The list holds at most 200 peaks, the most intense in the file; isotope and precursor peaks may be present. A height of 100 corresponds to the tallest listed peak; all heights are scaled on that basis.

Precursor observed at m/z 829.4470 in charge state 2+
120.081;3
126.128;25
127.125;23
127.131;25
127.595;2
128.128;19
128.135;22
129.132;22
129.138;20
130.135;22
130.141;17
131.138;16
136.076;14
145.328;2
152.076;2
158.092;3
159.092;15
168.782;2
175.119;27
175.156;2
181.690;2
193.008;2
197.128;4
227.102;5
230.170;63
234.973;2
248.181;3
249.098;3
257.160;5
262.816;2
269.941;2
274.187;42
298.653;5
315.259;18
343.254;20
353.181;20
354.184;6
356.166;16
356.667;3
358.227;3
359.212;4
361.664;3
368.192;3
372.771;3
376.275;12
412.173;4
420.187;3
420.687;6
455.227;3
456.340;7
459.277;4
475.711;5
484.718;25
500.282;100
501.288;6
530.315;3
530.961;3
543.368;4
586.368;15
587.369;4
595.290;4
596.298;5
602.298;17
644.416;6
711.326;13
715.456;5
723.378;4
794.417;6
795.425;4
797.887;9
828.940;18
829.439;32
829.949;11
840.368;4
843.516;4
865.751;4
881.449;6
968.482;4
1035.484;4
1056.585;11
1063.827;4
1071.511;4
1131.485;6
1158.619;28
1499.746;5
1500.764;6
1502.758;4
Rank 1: (+229.16)-LLSTAQEADPEVR - highly likely
Modified residues: a TMT 6/10/11-plex tag on the N-terminus
Molecular formula: C68[13C]4H121N18[15N]O25
Precursor error: -5.5 ppm
Bonds covered: 9 of 12
From protein: Importin-4 (IPO4, Q8TEX9)
Precursor neutral mass: 1656.879 Da
Order taken from the database: E7-D9, P10-E11
Explained peaks: 175.119 -> y1+, 274.187 -> y2+, 500.282 -> y4+, 343.254 -> b1+, 456.340 -> b2+, 543.368 -> b3+, 644.416 -> b4+, 715.456 -> b5+, 843.516 -> b6+, 1158.619 -> b9+, 158.092 -> y1-NH3+, 257.160 -> y2-NH3+, 315.259 -> a1+, 227.102 -> PE internal, 230.170 -> intact tag, 126.128 -> tag reporter, 127.125 -> tag reporter, 127.131 -> tag reporter, 128.128 -> tag reporter, 128.135 -> tag reporter, 129.132 -> tag reporter, 129.138 -> tag reporter, 130.135 -> tag reporter, 130.141 -> tag reporter, 131.138 -> tag reporter, 501.288 -> y4+ iso1

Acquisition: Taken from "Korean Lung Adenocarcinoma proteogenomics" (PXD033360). The specimen is from Homo sapiens. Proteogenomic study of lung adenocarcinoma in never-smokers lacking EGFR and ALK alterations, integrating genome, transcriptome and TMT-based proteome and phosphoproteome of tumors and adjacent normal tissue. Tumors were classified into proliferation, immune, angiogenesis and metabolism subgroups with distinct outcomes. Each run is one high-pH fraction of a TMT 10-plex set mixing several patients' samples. The peptides result from digestion with trypsin. For these measurements the instrument was Q Exactive and fragmentation was done by HCD.